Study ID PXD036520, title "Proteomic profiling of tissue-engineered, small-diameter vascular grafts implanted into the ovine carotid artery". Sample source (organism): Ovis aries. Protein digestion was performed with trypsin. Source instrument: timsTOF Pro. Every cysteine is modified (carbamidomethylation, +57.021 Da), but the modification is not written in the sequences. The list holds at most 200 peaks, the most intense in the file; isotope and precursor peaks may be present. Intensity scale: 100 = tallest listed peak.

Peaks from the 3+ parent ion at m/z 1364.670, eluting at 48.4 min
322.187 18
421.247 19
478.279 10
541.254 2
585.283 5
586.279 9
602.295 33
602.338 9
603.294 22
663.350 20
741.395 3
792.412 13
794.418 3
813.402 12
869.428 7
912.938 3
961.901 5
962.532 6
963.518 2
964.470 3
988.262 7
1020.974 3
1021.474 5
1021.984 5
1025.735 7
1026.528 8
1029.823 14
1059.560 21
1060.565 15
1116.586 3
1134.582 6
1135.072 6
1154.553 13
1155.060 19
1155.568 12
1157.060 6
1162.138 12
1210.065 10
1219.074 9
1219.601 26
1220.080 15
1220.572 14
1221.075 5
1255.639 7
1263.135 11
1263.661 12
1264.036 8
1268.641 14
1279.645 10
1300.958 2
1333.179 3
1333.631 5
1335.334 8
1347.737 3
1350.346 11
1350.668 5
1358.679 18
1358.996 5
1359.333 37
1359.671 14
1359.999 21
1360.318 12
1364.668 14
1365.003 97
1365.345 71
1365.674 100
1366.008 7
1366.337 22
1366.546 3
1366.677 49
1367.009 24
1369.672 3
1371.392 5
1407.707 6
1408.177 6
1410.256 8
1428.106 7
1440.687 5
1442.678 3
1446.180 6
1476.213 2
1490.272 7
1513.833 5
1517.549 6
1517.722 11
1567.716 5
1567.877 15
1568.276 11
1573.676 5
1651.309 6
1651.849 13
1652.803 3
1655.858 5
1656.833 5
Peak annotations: 322.187 -> y2 | 478.279 -> y4 | 663.350 -> y6 | 792.412 -> y7 | 1059.560 -> y10 | 1116.586 -> y11 | 1279.645 -> y12 | 1567.716 -> y14 | 869.428 -> y16²⁺ | 912.938 -> y17²⁺ | 1020.974 -> y19²⁺ | 1154.553 -> y22²⁺ | 1219.074 -> y23²⁺ | 602.295 -> b6 | 813.402 -> b8 | 1655.858 -> b15 | 1026.528 -> b19²⁺ | 1134.582 -> b21²⁺ | 1263.135 -> b24²⁺ | 1210.065 -> y23-H2O²⁺ | 1358.679 -> prec-H2O³⁺ | 1358.996 -> prec-NH3³⁺ | 1364.668 -> prec³⁺ | 603.294 -> b6 13C | 1021.474 -> y19²⁺ 13C | 1021.984 -> y19²⁺ 13C2 | 1060.565 -> y10 13C | 1155.060 -> y22²⁺ 13C | 1155.568 -> y22²⁺ 13C2
Matches:
1. YGGQPVPNFPSK[Carbamyl]LQVEPAVDTSGIQCYGPGIEGQGVFR, 30%
2. [Carbamyl]-YGGQPVPNFPSKLQVEPAVDTSGIQCYGPGIEGQGVFR, 5%
Same sequence; the site is what is uncertain.
Precursor neutral mass: 4090.988 Da